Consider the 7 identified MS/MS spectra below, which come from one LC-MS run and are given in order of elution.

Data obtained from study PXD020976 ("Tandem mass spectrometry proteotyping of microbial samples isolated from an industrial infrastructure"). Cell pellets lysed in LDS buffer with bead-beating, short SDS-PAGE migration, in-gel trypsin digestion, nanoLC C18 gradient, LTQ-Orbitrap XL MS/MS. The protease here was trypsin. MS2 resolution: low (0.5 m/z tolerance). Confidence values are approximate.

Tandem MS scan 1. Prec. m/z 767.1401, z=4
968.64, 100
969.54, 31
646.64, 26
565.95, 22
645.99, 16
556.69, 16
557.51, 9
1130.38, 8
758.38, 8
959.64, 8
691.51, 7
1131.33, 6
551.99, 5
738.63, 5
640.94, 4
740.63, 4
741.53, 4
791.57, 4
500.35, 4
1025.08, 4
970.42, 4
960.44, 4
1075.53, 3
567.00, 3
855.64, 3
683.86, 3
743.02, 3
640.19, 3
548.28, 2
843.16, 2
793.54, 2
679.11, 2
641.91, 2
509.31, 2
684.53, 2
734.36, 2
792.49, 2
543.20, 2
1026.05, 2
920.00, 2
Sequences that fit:
* ASKRISVTSSLSSIYSDQLEEHTPHHR (confidence 90%)
Share of listed intensity explained: 46%; Cleavages seen: 2 of 26; Order not shown by the fragments: A1-S10, S12-R27
Marked peaks: 509.31 -> b10(2+), 565.95 -> b11(2+), 645.99 -> y16(3+), 968.64 -> y16(2+), 1025.08 -> y17(2+), 1130.38 -> b11, 1131.33 -> b11 iso1

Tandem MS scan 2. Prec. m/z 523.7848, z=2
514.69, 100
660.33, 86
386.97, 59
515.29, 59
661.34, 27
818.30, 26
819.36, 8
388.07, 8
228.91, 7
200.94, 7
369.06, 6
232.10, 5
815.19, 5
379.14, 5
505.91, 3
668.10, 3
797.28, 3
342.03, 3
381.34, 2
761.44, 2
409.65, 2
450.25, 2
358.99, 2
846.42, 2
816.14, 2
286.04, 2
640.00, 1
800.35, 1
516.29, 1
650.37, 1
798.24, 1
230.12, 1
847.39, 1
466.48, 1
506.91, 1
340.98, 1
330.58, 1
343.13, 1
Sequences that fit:
* DLGTPLAFGR (confidence 99%)
Share of listed intensity explained: 82%; Cleavages seen: 6 of 9; Order not shown by the fragments: D1-L2, P5-L6, G9-R10
Marked peaks: 200.94 -> a2, 228.91 -> b2, 232.10 -> y2, 358.99 -> a4, 369.06 -> b4-18, 379.14 -> y3, 381.34 -> y7(2+), 386.97 -> b4, 388.07 -> b4 iso1, 409.65 -> y8(2+), 450.25 -> y4, 514.69 -> precursor-18(2+), 660.33 -> y6, 661.34 -> y6 iso1, 668.10 -> b7, 761.44 -> y7, 797.28 -> b8-18, 798.24 -> b8-18 iso1, 815.19 -> b8, 816.14 -> b8 iso1, 818.30 -> y8, 819.36 -> y8 iso1

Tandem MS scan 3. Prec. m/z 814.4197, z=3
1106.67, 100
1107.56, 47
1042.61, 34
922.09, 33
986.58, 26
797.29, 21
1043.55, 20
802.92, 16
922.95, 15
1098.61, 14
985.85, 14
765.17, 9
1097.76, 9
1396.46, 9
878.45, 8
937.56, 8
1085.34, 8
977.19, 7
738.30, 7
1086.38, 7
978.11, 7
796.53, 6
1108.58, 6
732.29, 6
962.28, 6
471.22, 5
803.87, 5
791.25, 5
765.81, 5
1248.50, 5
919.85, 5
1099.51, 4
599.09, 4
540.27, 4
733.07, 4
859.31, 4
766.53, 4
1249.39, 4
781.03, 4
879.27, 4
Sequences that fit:
* TQQLQSLIDQAWEDRANLSPK (confidence 90%)
Share of listed intensity explained: 46%; Cleavages seen: 7 of 20; Order not shown by the fragments: D9-K21
Marked peaks: 471.22 -> b4, 540.27 -> y5-18, 738.30 -> y19(3+), 765.17 -> y13(2+), 781.03 -> y20(3+), 878.45 -> y15(2+), 922.09 -> y16(2+), 977.19 -> y17-18(2+), 985.85 -> y17(2+), 1042.61 -> y18(2+), 1097.76 -> y19-18(2+), 1106.67 -> y19(2+)

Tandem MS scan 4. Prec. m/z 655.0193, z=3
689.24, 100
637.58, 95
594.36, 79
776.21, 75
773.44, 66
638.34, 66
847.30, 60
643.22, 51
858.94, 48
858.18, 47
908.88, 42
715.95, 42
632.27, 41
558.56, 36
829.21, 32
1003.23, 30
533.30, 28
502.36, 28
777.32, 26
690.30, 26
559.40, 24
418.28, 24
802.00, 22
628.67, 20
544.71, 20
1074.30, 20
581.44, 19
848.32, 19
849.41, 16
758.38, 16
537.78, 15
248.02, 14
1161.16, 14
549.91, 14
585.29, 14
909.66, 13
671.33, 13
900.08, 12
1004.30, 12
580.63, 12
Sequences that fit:
* MTKTELIDAIASGVDGLTK (confidence 99%)
Share of listed intensity explained: 74%; Cleavages seen: 9 of 18; Order not shown by the fragments: M1-A9, G16-L17
Marked peaks: 248.02 -> y2, 418.28 -> y4, 502.36 -> b9(2+), 533.30 -> y5, 549.91 -> b10-18(2+), 558.56 -> b10(2+), 585.29 -> b11-18(2+), 594.36 -> b11(2+), 628.67 -> b12-18(2+), 632.27 -> y6, 637.58 -> b12(2+), 671.33 -> y7-18, 689.24 -> y7, 690.30 -> y7 iso1, 715.95 -> b14(2+), 758.38 -> y8-18, 773.44 -> b15(2+), 776.21 -> y8, 777.32 -> y8 iso1, 802.00 -> y16(2+) or b16(2+), 847.30 -> y9, 848.32 -> y9 iso1, 858.94 -> b17(2+), 900.08 -> b18-18(2+), 908.88 -> b18(2+), 1003.23 -> b9, 1004.30 -> b9 iso1

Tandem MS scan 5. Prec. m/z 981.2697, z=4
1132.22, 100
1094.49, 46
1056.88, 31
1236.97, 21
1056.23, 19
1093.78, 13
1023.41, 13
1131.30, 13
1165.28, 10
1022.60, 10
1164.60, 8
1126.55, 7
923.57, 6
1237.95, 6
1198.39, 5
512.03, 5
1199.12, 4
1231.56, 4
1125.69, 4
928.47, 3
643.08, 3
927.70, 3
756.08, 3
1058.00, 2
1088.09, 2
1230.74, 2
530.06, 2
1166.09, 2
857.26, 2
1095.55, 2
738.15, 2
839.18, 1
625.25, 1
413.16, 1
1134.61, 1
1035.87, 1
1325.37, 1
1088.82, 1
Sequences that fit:
* DVDTVLLTPTLLTKDNLDSTVVKDGFYTHQQIFGK (confidence 90%)
Share of listed intensity explained: 19%; Cleavages seen: 6 of 34; Order not shown by the fragments: D1-V2, D3-T4, T8-K14, D15-K35
Marked peaks: 530.06 -> b5, 643.08 -> b6, 756.08 -> b14(2+), 1022.60 -> y27(3+) or b28(3+), 1056.23 -> y28(3+), 1164.60 -> y31(3+), 1236.97 -> y33(3+)

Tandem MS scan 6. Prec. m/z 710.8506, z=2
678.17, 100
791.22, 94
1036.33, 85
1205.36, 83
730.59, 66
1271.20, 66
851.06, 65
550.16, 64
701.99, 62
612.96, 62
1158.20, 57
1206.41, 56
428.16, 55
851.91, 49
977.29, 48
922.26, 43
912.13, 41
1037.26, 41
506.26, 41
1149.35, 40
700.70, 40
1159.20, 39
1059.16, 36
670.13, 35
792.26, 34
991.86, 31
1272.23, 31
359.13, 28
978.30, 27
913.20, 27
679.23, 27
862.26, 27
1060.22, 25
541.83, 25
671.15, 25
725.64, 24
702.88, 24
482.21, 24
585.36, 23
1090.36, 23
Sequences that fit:
* TGILNMLQDMER (confidence 99%)
Share of listed intensity explained: 34%; Cleavages seen: 6 of 11; Order not shown by the fragments: T1-I3, D9-R12
Marked peaks: 482.21 -> b5-17, 550.16 -> y4, 678.17 -> y5, 679.23 -> y5 iso1, 701.99 -> precursor-18(2+), 791.22 -> y6, 792.26 -> y6 iso1, 922.26 -> y7, 1036.33 -> y8, 1037.26 -> y8 iso1, 1149.35 -> y9

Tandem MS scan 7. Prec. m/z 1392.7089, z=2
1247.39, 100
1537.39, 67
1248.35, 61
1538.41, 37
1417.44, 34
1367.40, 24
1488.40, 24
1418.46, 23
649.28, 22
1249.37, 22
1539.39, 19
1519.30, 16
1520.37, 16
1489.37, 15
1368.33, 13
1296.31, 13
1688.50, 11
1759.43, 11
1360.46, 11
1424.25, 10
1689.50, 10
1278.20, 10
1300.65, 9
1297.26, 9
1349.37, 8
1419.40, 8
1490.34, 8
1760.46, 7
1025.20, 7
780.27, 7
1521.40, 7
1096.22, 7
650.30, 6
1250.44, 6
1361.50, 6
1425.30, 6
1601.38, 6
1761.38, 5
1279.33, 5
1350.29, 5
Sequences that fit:
* LAGPQAAEGMVASLAGLPLEQMPGGAGYK (confidence 90%)
Share of listed intensity explained: 88%; Cleavages seen: 10 of 28; Order not shown by the fragments: L1-A2, G3-V11, P18-Q21, P23-K29
Marked peaks: 649.28 -> y7, 650.30 -> y7 iso1, 780.27 -> y8, 1025.20 -> b11, 1096.22 -> b12, 1247.39 -> y12, 1248.35 -> y12 iso1, 1278.20 -> b14-18, 1296.31 -> b14, 1297.26 -> b14 iso1, 1300.65 -> y27(2+), 1349.37 -> b15-18, 1360.46 -> y13, 1361.50 -> y13 iso1, 1367.40 -> b15, 1368.33 -> b15 iso1, 1417.44 -> y14, 1418.46 -> y14 iso1, 1424.25 -> b16, 1425.30 -> b16 iso1, 1488.40 -> y15, 1489.37 -> y15 iso1, 1519.30 -> b17-18, 1520.37 -> b17-18 iso1, 1537.39 -> b17, 1538.41 -> b17 iso1, 1601.38 -> y16, 1688.50 -> y17, 1689.50 -> y17 iso1, 1759.43 -> y18, 1760.46 -> y18 iso1